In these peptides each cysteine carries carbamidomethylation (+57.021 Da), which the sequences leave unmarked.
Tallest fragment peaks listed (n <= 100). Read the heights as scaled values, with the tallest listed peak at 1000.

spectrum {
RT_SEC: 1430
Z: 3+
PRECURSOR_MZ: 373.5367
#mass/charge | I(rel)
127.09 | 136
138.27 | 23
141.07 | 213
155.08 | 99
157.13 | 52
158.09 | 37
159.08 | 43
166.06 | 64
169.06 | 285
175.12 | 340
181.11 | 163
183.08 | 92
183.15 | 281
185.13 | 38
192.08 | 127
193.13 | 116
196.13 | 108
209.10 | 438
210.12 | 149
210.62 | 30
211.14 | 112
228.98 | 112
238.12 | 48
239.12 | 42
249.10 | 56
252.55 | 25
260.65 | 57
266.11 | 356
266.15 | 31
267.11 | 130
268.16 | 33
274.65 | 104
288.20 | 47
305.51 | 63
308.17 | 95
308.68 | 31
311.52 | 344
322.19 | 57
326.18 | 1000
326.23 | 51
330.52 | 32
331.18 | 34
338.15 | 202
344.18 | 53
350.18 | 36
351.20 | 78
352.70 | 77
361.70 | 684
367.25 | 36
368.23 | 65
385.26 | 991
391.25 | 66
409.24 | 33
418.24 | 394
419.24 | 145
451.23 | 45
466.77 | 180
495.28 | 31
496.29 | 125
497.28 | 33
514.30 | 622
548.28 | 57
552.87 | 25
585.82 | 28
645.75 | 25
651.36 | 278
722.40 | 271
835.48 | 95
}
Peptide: EGPLAHEPIR
Certainty: 0.99
Formula: C49H79N15O15
Explained intensity: 83%
Backbone bonds with an ion: 9 of 9
Stretches of unproven order: none
Peak labels: 175.12 is y1, 288.20 is y2, 385.26 is y3, 193.13 is y3++, 514.30 is y4, 651.36 is y5, 326.18 is y5++, 722.40 is y6, 361.70 is y6++, 835.48 is y7, 418.24 is y7++, 466.77 is y8++, 311.52 is y8+++, 495.28 is y9++, 330.52 is y9+++, 158.09 is y1-NH3, 367.25 is y3-H2O, 368.23 is y3-NH3, 496.29 is y4-H2O, 352.70 is y6-H2O++, 409.24 is y7-H2O++, 169.06 is b2-H2O, 266.11 is b3-H2O, 159.08 is a2, 127.09 is GP-CO internal, 155.08 is GP internal, 157.13 is LA-CO internal, 181.11 is AH-CO internal, 183.15 is PL-CO internal, 185.13 is LA internal, 209.10 is AH internal, 211.14 is PL internal, 239.12 is HE-CO internal, 249.10 is HE-H2O internal, 267.11 is HE internal, 268.16 is GPL internal, 322.19 is LAH internal, 338.15 is AHE internal, 419.24 is PLAH internal, 451.23 is LAHE internal, 548.28 is PLAHE internal

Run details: Sample conditions: organism: Metallosphaera javensis; material: whole cells; treatment: none (host monoculture). Proteolysis: trypsin. Acquired on Orbitrap Exploris 480 with HCD.